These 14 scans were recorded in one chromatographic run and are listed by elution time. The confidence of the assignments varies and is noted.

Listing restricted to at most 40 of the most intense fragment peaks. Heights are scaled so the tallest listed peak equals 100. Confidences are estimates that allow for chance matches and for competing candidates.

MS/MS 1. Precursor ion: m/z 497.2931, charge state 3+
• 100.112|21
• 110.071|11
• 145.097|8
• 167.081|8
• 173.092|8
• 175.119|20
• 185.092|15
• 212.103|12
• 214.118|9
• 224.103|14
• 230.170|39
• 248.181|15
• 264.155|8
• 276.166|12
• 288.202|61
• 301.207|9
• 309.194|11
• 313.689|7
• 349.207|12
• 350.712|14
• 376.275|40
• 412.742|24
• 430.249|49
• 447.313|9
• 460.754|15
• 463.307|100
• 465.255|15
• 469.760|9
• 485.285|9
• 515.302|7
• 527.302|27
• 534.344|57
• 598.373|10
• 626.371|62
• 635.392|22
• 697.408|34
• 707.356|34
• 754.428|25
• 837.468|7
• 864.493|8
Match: (tmt)-AEPVAGTTASK(tmt)
Reliability: firm
Explained intensity: 59% | Observed mass: 1488.857 Da
Fragment assignments:
mz,ion
463.307,y2
626.371,b4
534.344,y3
430.249,b2
376.275,y1
230.170,cleaved tag
697.408,b5
527.302,b3
754.428,b6
635.392,y4
309.194,y4-18^2
598.373,a4
301.207,b1
864.493,y7
145.097,int(TA-28)
173.092,int(TA)
837.468,b7-18

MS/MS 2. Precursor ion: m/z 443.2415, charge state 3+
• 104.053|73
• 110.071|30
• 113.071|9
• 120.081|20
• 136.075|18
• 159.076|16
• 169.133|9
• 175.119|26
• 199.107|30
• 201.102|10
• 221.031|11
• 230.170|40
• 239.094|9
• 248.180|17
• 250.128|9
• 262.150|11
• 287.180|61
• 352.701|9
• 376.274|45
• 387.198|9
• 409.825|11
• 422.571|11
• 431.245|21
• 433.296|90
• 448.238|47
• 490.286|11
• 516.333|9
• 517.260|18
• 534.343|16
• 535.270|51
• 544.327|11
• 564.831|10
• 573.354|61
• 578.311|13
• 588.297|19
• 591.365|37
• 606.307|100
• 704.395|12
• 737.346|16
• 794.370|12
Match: (tmt)-W(diox)SAMGTGK(tmt)
Reliability: good
Explained intensity: 72% | Organism: Oceanidesulfovibrio marinus | Observed mass: 1326.703 Da
Fragment assignments:
mz,ion
606.307,b3
433.296,y2
104.053,imm M
287.180,y4-18^2
573.354,y4-18
535.270,b2
448.238,b1
376.274,y1
230.170,cleaved tag
591.365,y4
588.297,b3-18
517.260,b2-18
534.343,y3
737.346,b4
159.076,int(SA)
578.311,a3
794.370,b5
704.395,y5-18
352.701,y5-18^2
516.333,y3-18

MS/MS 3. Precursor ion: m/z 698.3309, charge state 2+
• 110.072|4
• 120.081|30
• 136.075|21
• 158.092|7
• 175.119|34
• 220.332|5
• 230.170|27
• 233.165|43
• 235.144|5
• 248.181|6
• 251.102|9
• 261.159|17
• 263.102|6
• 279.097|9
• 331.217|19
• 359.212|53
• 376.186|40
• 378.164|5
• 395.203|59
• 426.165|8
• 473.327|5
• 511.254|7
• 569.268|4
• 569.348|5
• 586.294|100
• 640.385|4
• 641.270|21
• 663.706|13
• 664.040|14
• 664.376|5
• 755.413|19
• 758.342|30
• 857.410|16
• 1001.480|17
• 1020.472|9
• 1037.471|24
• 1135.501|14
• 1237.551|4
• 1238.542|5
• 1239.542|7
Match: LFDYVGDPNAER
Reliability: firm
Explained intensity: 55% | Organism: Oceanidesulfovibrio marinus | Observed mass: 1394.647 Da
Fragment assignments:
mz,ion
586.294,y5
233.165,a2
376.186,b3
175.119,y1
120.081,imm F
758.342,y7
136.075,imm Y
261.159,b2
857.410,y8
1135.501,y10
251.102,int(DY-28)
1020.472,y9
279.097,int(DY)
426.165,int(FDY)
158.092,y1-17
263.102,int(FD)
378.164,int(DYV)
569.268,y5-17

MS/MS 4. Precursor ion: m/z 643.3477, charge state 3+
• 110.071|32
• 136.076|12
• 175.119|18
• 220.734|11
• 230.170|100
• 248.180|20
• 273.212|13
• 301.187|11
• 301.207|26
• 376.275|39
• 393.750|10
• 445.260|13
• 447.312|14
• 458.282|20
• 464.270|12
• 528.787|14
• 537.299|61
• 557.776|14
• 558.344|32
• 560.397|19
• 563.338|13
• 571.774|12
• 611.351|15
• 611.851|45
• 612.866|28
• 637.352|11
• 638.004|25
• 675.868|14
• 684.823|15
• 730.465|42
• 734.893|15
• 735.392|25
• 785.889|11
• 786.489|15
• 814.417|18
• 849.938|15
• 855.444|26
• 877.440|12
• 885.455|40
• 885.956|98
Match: no peptide assigned
Observed mass: 1927.021 Da

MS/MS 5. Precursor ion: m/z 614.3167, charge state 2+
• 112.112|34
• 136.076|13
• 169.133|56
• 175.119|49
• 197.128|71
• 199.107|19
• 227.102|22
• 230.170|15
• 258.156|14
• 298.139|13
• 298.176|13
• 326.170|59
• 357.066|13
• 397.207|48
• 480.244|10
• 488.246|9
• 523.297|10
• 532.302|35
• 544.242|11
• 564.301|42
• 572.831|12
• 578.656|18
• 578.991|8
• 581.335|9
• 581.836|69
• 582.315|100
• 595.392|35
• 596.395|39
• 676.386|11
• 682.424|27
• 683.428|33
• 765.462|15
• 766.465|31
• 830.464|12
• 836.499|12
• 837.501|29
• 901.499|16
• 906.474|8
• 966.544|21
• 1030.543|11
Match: (tmt)-LAFDTEM(ox)R
Reliability: tentative
Observed mass: 1226.619 Da
Fragment assignments:
mz,ion
582.315,precursor-64^2
175.119,y1
230.170,cleaved tag
258.156,y2-64
676.386,b4
488.246,y4-64
906.474,b6

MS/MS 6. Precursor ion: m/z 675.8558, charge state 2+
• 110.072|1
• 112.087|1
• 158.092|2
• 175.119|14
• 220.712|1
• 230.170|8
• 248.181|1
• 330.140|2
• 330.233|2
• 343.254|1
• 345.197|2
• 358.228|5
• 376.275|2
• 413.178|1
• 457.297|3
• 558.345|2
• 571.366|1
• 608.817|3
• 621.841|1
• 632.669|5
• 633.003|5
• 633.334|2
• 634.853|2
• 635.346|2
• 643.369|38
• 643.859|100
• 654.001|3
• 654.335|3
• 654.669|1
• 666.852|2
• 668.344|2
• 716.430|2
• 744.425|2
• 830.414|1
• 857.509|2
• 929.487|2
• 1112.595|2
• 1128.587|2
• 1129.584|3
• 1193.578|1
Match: (tmt)-QVTWLM(ox)GDR
Reliability: good
Explained intensity: 64% | Observed mass: 1349.697 Da
Fragment assignments:
mz,ion
643.859,precursor-64^2
175.119,y1
230.170,cleaved tag
358.228,b1
457.297,b2
857.509,b5
716.430,a4
744.425,b4
558.345,b3
1112.595,b8-64
929.487,y8-64
158.092,y1-17
330.233,a1
666.852,precursor-18^2
330.140,y3-17
830.414,y7-64
112.087,imm R-17

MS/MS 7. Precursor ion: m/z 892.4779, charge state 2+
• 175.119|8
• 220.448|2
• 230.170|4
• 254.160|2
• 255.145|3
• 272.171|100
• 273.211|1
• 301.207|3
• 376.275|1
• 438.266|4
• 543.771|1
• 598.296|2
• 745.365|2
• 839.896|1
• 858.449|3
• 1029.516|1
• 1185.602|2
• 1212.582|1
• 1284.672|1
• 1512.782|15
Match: (tmt)-AHC(cam)FIGNGVVLDPR
Reliability: firm
Explained intensity: 96% | Organism: Oceanidesulfovibrio marinus | Observed mass: 1782.941 Da
Fragment assignments:
mz,ion
272.171,y2
1512.782,b12
175.119,y1
230.170,cleaved tag
438.266,b2
255.145,y2-17
301.207,b1
858.449,b5
745.365,b4
598.296,b3
254.160,y2-18
1185.602,b9
1029.516,b7
1284.672,b10
273.211,a1
543.771,b8^2

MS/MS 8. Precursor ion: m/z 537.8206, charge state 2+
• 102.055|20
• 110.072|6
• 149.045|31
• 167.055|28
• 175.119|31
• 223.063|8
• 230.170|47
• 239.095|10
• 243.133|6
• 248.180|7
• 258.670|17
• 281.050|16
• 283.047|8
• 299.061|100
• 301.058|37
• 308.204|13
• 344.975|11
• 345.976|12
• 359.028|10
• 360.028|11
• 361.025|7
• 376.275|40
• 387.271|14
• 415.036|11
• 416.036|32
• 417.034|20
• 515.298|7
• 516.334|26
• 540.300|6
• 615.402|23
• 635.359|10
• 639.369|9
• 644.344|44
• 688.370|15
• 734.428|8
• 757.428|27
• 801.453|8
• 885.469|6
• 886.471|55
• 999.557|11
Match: (tmt)-TIEN(deam)LVR
Reliability: speculative
Runners-up: (tmt)-DLTEIVR - speculative; (tmt)-EDITLVR - speculative
The fragments do not clearly separate these candidates.
Observed mass: 1073.627 Da
Fragment assignments, assuming the first:
mz,ion
230.170,cleaved tag
175.119,y1
102.055,imm E
688.370,b4
387.271,y3
801.453,b5

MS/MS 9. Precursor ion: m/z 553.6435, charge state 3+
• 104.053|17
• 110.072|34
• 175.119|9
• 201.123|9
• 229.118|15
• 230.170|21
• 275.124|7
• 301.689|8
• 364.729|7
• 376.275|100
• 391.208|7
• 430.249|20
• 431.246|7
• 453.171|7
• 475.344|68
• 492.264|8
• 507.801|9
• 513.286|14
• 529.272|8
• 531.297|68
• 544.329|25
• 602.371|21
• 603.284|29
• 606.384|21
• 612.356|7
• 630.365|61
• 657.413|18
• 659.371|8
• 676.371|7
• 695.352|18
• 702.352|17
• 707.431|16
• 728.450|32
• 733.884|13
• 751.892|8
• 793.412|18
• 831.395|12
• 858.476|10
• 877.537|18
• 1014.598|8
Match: (tmt)-SNLLAVEVGENQR isolated at M+1
Reliability: firm
Explained intensity: 21% | Organism: Oceanidesulfovibrio marinus | Observed mass: 1657.909 Da (M+1 peak)
Fragment assignments:
mz,ion
728.450,b5
603.284,y5
544.329,b3
230.170,cleaved tag
657.413,b4
702.352,y6
831.395,y7
175.119,y1
431.246,b2

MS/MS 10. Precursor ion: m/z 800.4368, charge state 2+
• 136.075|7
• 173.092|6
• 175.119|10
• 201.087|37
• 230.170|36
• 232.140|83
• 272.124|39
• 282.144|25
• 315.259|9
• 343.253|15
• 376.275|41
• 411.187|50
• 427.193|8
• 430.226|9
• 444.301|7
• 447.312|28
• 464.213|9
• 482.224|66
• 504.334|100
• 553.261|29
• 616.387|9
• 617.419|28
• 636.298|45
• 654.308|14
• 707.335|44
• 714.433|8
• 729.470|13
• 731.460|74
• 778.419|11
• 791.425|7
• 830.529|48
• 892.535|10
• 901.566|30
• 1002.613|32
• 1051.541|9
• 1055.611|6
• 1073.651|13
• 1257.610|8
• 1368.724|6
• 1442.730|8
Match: (tmt)-LTTALYYTPN(deam)GR
Reliability: firm
Explained intensity: 22% | Observed mass: 1598.859 Da
Fragment assignments:
mz,ion
232.140,y2
230.170,cleaved tag
343.253,b1
729.470,b5
175.119,y1
892.535,b6
315.259,a1
616.387,b4
1257.610,y11
427.193,y4-17
791.425,precursor-18^2
136.075,imm Y
444.301,b2
1368.724,b10

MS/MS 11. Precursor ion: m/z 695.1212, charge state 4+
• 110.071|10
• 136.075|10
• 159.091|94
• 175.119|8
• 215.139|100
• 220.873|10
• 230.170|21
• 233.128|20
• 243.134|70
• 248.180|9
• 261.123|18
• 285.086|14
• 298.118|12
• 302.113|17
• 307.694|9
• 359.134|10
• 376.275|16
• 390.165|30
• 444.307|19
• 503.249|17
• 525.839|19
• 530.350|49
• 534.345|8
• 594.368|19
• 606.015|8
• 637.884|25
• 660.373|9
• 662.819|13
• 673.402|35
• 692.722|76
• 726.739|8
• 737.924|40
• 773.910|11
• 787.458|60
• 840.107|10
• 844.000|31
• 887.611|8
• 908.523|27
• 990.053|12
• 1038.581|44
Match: IEWDGTPYEIVEASHYK(tmt)PGK(tmt)
Reliability: firm
Explained intensity: 89% | Organism: Oceanidesulfovibrio marinus | Observed mass: 2776.456 Da
Fragment assignments:
mz,ion
215.139,a2
159.091,imm W
692.722,y14^3
243.134,b2
787.458,y10^2
530.350,y3
1038.581,y14^2
737.924,y9^2
673.402,y8^2
844.000,y11^2
390.165,int(PYE)
908.523,y12^2
637.884,y7^2
230.170,cleaved tag
233.128,int(PY-28)
594.368,y6^2
525.839,y5^2
444.307,y4^2
261.123,int(PY)
503.249,int(PYEI)
302.113,int(WD)
376.275,y1
990.053,y13^2
359.134,int(WDG)
136.075,imm Y
110.071,imm H
660.373,y13^3
606.015,y12^3
887.611,y4

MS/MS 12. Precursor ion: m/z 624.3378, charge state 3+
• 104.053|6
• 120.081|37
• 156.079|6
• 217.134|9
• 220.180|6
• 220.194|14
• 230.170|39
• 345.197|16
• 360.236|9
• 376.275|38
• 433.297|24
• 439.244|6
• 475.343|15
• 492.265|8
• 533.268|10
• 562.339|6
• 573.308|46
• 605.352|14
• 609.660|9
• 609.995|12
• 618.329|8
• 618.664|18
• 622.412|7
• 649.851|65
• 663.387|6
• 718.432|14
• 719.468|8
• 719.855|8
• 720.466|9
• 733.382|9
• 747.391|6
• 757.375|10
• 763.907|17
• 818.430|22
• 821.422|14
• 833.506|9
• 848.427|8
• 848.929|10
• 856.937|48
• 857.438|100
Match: no peptide assigned
Observed mass: 1869.992 Da

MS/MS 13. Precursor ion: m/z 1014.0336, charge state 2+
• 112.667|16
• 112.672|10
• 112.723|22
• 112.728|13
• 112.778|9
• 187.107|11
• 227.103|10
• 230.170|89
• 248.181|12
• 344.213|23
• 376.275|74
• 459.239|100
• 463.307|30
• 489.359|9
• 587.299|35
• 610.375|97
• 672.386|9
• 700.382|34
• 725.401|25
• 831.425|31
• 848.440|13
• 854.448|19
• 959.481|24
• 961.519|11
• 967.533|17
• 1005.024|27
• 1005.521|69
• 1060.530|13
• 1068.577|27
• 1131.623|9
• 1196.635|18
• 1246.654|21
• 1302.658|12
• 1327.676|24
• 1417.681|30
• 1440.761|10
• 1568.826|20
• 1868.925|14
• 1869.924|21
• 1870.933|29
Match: (tmt)-NDQLMQTLEN(deam)FSK(tmt)
Reliability: firm
Explained intensity: 79% | Observed mass: 2026.053 Da
Fragment assignments:
mz,ion
459.239,b2
610.375,y3
230.170,cleaved tag
376.275,y1
1005.521,precursor-17^2
587.299,b3
700.382,b4
831.425,b5
1417.681,b10
463.307,y2
1068.577,y7
1005.024,precursor-18^2
725.401,y4
1327.676,y9
959.481,b6
344.213,b1
1568.826,y11
854.448,y5
1196.635,y8
967.533,y6
1060.530,b7
1302.658,b9
1440.761,y10
672.386,a4

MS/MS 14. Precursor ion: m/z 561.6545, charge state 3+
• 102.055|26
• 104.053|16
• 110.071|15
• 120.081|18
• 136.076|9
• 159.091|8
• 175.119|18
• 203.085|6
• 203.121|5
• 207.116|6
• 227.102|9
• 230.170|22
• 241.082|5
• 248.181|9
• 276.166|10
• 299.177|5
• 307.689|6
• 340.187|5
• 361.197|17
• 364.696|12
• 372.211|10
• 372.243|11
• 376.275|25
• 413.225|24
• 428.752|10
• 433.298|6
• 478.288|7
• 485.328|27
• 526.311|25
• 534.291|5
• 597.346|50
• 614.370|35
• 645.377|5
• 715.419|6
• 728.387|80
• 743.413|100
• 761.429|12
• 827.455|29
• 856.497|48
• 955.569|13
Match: (tmt)-AALEELVMALHTR
Reliability: firm
Explained intensity: 77% | Organism: Oceanidesulfovibrio marinus | Observed mass: 1681.942 Da
Fragment assignments:
mz,ion
743.413,b5
728.387,y6
597.346,y5
856.497,b6
614.370,b4
827.455,y7
485.328,b3
102.055,imm E
526.311,y4
413.225,y3
230.170,cleaved tag
175.119,y1
104.053,imm M
110.071,imm H
955.569,b7
364.696,y6^2
372.243,b2
276.166,y2
715.419,a5
203.085,int(MA)
207.116,y3^2
299.177,y5^2

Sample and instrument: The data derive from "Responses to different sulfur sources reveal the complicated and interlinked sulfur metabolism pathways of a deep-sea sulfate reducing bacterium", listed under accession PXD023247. The origin of the sample is Oceanidesulfovibrio marinus. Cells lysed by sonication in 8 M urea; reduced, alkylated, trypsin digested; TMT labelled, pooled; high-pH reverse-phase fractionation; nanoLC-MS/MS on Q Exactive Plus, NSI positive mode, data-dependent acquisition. Sample conditions: run type: fraction series; strain: CS1; material: cells. The enzyme used for digestion was trypsin. Instrument: Q Exactive Plus (fragmentation by HCD).